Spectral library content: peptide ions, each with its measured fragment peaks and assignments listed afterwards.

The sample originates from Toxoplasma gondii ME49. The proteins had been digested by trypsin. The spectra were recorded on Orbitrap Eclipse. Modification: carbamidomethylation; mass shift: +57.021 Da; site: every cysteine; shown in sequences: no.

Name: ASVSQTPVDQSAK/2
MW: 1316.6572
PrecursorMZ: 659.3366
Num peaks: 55
112.464 19
129.102 155 y1-H2O
130.086 39 y1-NH3
147.113 110 y1
159.076 44 b2
175.119 197
187.108 39
200.140 32 y2-H2O
201.124 56 y2-NH3
214.156 47
215.139 36
216.098 65
218.150 239 y2
240.135 82 b3-H2O
242.150 580
243.135 77
254.151 47
269.125 157 internal-QSA-H2O
272.162 32
284.162 36
284.197 37
287.136 107 internal-QSA
287.167 48
305.183 999 y3
311.172 124
327.240 167
329.182 150
354.215 68
355.235 170
372.225 64
382.210 469
397.247 36
400.221 217
414.274 55
418.267 491
418.324 43
424.254 95
433.240 49 y4
442.267 176
467.300 43
468.282 33
485.313 81
495.295 139
513.306 128
530.334 105
531.352 66
548.267 57 y5
641.377 246
642.316 45
744.392 379 y7
744.885 34
845.439 189 y8
973.496 39 y9
1042.528 54
1060.528 155 y10
Assignment confidence: 0.99

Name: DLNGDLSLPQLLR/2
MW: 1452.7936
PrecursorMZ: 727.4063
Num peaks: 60
110.071 69
114.631 40
120.072 80
120.081 999
129.102 99
130.065 78
136.076 163
138.831 51
142.420 49
142.789 48
143.117 50
147.113 145
159.091 64
160.311 59
172.070 62
173.129 137
175.119 105 y1
181.523 179
186.091 92
190.821 64
201.123 319 a2
211.145 93
229.117 64 b2
233.165 178
249.124 500
249.152 78
261.161 67
277.119 351
295.139 110
309.118 69
313.154 92
346.139 157
348.193 131
364.151 122
376.188 175
392.181 104
439.448 67
459.226 74
539.252 77
626.399 448 y5
633.795 75
699.380 233
709.349 123
739.490 106 y6
753.430 250
778.904 81
826.517 391 y7
865.836 74
868.451 216
907.418 101
938.505 94
939.608 152 y8
1036.510 82 b10-NH3
1052.554 124
1053.536 200 b10
1111.645 186 y10
1166.609 121 b11
1225.693 99 y11
1328.689 95
1444.704 101
Assignment confidence: 0.99